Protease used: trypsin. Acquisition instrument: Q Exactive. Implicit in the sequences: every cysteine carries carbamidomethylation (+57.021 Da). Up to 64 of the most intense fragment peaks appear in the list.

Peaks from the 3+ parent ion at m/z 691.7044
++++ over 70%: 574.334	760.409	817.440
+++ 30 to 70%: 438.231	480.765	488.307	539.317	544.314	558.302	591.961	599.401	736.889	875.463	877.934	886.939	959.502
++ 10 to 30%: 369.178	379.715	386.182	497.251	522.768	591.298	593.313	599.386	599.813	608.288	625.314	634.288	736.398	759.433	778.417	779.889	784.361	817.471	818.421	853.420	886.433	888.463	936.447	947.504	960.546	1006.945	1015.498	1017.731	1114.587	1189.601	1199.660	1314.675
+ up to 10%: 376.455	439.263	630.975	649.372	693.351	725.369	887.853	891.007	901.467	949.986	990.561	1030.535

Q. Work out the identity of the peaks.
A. 574.334 y5+; 760.409 y6+ +W; 817.440 y7+ +G; 888.463 y8+ +A; 959.502 y9+ +A; 1030.535 y10+ +A; 599.813 y12++ +PA; 649.372 b5+; 875.463 b7+ +PE; 438.231 b7++; 1114.587 b10+ +PAA; 593.313 b11++ +A; 949.986 b18++; 591.298 y12-NH3++; 369.178 internal-EPAA; 386.182 internal-AAGW; 634.288 internal-PFYPE

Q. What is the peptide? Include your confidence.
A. LKPFYPEPAAAAGWSLQAR 99%

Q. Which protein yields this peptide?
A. Uncharacterized protein (CHLRE_02g079800v5, A0A2K3E0I6), residues 57 to 75.